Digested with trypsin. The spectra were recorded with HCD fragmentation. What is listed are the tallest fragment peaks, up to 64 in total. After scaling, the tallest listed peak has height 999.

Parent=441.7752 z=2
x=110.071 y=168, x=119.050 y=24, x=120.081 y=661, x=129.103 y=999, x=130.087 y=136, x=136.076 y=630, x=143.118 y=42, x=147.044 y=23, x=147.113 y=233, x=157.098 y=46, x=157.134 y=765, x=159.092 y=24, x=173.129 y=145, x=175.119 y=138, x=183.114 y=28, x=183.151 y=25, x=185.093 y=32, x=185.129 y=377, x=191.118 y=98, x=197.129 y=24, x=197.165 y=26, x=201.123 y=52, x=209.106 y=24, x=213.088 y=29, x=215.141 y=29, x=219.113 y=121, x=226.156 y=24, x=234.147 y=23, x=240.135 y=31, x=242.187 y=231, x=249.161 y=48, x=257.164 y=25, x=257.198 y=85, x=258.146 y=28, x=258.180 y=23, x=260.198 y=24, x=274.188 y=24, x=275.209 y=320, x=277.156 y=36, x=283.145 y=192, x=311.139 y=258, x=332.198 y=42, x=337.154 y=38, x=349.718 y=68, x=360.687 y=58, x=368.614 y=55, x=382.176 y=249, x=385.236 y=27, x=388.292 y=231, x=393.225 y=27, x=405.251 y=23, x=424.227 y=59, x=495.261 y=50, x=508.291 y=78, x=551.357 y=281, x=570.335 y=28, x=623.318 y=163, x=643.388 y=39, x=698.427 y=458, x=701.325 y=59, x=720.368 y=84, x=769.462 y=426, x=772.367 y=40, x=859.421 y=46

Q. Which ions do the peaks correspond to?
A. 120.081 = Imm-F; 129.103 = y_1-18; 130.087 = y_1-17; 136.076 = Imm-Y; 147.113 = y_1; 157.134 = a_2; 185.129 = b_2; 191.118 = internal-AF-28; 219.113 = internal-AF; 242.187 = internal-LK; 249.161 = internal-YL-28; 257.198 = y_2-18; 258.180 = y_2-17; 275.209 = y_2; 277.156 = internal-YL; 283.145 = internal-FY-28; 311.139 = internal-FY; 332.198 = b_3; 349.718 = y_5^2+; 382.176 = internal-AFY; 385.236 = y_6^2+; 388.292 = y_3; 405.251 = internal-YLK; 424.227 = internal-FYL; 495.261 = b_4; 551.357 = y_4; 698.427 = y_5; 769.462 = y_6

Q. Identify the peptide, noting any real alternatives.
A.
- LAFYLKK	high

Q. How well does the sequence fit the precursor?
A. Calculated m/z 441.7760 implies an error of -1.8 ppm.

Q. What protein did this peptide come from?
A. signal-recognition-particle GTPase (CFC21_057130, A0A9R1GKK9), residues 193 to 199 (shared; other genes: 5).

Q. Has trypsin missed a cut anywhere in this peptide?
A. Cleavage did not occur after K6; the total is 1.

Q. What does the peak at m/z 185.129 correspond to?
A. m/z 185.129: b_2, the first 2 residues (LA), charge 1+.